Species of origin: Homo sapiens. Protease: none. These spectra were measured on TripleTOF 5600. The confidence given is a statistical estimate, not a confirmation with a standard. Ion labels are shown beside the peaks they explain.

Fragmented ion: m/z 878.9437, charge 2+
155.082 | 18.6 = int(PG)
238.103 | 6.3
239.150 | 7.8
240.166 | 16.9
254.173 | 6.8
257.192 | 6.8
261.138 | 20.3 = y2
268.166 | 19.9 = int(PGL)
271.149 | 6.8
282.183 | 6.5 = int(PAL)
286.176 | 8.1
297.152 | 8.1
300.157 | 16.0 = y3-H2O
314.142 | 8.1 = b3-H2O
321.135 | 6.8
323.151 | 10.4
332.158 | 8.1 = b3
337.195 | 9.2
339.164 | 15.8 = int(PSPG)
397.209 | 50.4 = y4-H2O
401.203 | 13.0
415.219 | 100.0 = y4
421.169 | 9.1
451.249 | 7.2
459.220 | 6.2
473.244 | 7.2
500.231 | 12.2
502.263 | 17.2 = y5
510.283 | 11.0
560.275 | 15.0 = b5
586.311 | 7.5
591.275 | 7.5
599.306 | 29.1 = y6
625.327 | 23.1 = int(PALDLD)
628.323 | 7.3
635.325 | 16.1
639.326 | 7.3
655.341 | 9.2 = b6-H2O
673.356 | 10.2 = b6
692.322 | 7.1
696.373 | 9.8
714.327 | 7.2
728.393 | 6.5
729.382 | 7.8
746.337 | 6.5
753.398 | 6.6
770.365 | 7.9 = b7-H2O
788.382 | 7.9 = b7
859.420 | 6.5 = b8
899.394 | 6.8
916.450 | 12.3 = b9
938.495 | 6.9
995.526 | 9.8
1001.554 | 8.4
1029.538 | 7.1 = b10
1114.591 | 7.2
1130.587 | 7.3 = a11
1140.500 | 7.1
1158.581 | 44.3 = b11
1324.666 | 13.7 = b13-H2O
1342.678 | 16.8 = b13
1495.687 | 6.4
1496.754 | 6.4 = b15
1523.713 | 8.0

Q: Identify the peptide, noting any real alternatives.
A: YPALDLDAGLEPSPGLE
Chance of being right: 99%
Other contenders: none in contention

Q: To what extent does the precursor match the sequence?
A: The calculated m/z is 878.9356, so the error is +9.2 ppm.

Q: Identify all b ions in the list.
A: b3, b5, b6, b7, b8, b9, b10, b11, b13 and b15.

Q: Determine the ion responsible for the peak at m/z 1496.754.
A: The annotation at m/z 1496.754 is b15, which stands for the first 15 residues (YPALDLDAGLEPSPG), charge 1+.

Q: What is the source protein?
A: Interleukin-21 receptor (IL21R, Q9HBE5), residues 399 to 415.